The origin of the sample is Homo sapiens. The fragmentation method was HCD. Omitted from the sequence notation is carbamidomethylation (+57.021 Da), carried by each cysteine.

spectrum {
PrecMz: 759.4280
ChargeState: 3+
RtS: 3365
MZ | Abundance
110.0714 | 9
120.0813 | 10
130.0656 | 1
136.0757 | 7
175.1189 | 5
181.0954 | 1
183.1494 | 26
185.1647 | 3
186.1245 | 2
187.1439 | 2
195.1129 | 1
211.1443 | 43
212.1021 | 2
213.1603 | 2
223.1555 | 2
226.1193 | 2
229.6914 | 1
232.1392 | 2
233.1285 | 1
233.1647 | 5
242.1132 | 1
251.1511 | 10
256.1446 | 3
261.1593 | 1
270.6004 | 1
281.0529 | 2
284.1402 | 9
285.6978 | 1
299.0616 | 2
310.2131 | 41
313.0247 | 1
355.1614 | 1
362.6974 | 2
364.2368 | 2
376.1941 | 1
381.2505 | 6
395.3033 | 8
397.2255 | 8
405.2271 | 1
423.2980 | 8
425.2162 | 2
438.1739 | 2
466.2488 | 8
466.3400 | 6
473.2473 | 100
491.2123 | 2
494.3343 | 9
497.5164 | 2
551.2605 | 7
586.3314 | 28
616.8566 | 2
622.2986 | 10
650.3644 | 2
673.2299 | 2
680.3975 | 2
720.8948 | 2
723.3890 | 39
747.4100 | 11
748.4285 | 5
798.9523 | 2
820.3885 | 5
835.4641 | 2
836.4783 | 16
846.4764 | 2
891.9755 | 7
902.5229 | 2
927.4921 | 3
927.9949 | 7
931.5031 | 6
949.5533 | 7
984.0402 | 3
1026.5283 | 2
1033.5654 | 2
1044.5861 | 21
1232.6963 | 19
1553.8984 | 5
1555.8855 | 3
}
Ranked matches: {"PLVIAGEHNIPWLLHLPGSGR": "very strong"}
Calculated monoisotopic mass: 2275.2590 Da
Error: +1.4 ppm
Explained intensity: 82%
From protein: Gamma-glutamylaminecyclotransferase (GGACT, Q9BVM4)
Position in protein: 41-61
Observed mass: 2275.262 Da
What each peak is: 175.1189 y1; 232.1392 y2; 376.1941 y4; 473.2473 y5; 586.3314 y6; 723.3890 y7; 836.4783 y8; 949.5533 y9; 1232.6963 y11; 616.8566 y11²⁺; 798.9523 y14²⁺; 891.9755 y16²⁺; 927.4921 y17²⁺; 984.0402 y18²⁺; 1033.5654 y19²⁺; 211.1443 b2; 310.2131 b3; 423.2980 b4; 494.3343 b5; 680.3975 b7; 931.5031 b9; 466.2488 b9²⁺; 1044.5861 b10; 720.8948 b13²⁺; 1553.8984 b14; 902.5229 b16²⁺; 183.1494 a2; 395.3033 a4; 466.3400 a5; 185.1647 internal LV-CO; 213.1603 internal LV; 223.1555 internal LH-CO; 242.1132 internal PGS; 251.1511 internal LH; 256.1446 internal PW-CO; 284.1402 internal PW; 364.2368 internal LLH; 397.2255 internal IPW; 405.2271 internal HLPG; 438.1739 internal GEHN; 110.0714 immonium H; 927.9949 y17²⁺ iso1